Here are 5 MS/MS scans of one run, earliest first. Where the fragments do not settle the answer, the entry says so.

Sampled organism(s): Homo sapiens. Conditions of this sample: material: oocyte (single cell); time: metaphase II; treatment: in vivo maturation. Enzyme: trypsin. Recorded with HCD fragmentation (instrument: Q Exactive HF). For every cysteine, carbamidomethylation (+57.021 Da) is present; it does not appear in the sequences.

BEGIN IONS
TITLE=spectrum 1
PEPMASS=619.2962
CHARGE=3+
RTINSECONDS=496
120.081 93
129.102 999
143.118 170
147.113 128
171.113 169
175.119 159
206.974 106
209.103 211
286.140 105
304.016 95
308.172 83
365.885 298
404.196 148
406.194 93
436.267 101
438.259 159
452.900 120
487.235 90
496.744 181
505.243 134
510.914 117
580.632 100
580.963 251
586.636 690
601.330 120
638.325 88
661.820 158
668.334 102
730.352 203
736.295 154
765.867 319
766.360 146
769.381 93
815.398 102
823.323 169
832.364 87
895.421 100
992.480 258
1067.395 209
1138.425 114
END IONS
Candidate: KVAHSDKPGS[+79.9663]TSTASFR, 0.95
Protein: Vesicle-associated membrane protein-associated protein A (VAPA, Q9P0L0)
Position in protein: 205-221
Observed mass: 1854.867 Da
Peak annotations: 120.081 Imm-F, 175.119 y1, 308.172 int(VAH), 436.267 b4, 496.744 y10-H3PO4²⁺, 586.636 precursor-H3PO4³⁺, 638.325 b6, 661.820 y13-H3PO4²⁺, 668.334 y6, 730.352 y14-H3PO4²⁺, 765.867 y15-H3PO4²⁺, 769.381 y7, 815.398 y16-H3PO4²⁺, 895.421 y9-H3PO4, 992.480 y10-H3PO4

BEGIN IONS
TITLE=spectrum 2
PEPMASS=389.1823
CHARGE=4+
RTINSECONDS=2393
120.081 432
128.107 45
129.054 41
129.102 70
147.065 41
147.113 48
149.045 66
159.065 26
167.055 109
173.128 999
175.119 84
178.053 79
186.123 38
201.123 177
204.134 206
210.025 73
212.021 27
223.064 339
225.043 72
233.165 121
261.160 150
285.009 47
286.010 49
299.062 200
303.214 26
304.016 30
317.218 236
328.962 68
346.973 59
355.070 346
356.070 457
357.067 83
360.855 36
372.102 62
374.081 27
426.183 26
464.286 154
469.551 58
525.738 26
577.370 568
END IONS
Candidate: FLQDYFDGNLKR plus a calcium ion in place of two protons (+37.947 Da), site not determined, 0.40
Observed mass: 1552.700 Da
Peak annotations: 120.081 Imm-F, 175.119 y1, 233.165 a2, 261.160 b2, 303.214 y2, 469.551 y11³⁺, 525.738 y8²⁺

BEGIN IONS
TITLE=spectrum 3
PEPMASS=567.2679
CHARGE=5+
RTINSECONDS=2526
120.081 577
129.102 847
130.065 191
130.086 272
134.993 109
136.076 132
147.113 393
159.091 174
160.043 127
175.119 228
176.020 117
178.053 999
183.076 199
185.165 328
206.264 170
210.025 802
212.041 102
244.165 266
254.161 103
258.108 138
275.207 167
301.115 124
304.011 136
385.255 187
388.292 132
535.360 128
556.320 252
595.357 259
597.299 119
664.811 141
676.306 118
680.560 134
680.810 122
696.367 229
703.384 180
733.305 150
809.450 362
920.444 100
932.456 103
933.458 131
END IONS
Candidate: LVRPEVDVM[+15.9949]CTAFHDNEETFLKK plus a potassium ion in place of a proton (+37.956 Da), site not determined, 0.40
Observed mass: 2831.303 Da
Peak annotations: 120.081 Imm-F, 129.102 y1-H2O, 130.086 y1-NH3, 147.113 y1, 185.165 a2, 275.207 y2, 388.292 y3, 535.360 y4, 595.357 b5, 809.450 b7, 932.456 y7

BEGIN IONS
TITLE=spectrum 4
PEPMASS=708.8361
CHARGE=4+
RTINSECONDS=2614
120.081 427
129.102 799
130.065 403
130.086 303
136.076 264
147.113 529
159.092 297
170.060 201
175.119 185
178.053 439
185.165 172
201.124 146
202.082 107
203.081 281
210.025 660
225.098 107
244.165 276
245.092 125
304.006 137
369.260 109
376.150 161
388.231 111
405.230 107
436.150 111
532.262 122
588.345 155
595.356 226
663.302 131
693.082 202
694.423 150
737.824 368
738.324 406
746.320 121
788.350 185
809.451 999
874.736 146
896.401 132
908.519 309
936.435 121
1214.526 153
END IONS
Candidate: LVRPEVDVM[+15.9949]CTAFHDNEETFLKK with a potassium ion in place of a proton (+37.956 Da) (unlocalised), 0.40
Observed mass: 2831.315 Da
Peak annotations: 120.081 Imm-F, 129.102 y1-H2O, 130.086 y1-NH3, 147.113 y1, 185.165 a2, 369.260 b3, 405.230 b7²⁺, 595.356 b5, 694.423 b6, 809.451 b7, 908.519 b8

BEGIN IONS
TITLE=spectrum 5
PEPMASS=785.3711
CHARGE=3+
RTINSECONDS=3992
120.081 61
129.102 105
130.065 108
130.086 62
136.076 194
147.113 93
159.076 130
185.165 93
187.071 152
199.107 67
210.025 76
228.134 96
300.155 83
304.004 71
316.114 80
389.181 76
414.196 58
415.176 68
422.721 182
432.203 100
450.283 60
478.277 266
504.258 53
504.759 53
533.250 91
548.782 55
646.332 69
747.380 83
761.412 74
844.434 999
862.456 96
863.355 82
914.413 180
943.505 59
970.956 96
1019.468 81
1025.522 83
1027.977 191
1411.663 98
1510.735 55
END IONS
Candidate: DALNLAQMQEQTLQLEQQSK plus a calcium ion in place of two protons (+37.947 Da), site not determined, 0.40
Observed mass: 2353.091 Da
Peak annotations: 129.102 y1-H2O, 130.086 y1-NH3, 147.113 y1, 159.076 a2, 187.071 b2, 300.155 b3, 414.196 b4, 914.413 y15²⁺, 970.956 y16²⁺, 1019.468 y17-NH3²⁺, 1027.977 y17²⁺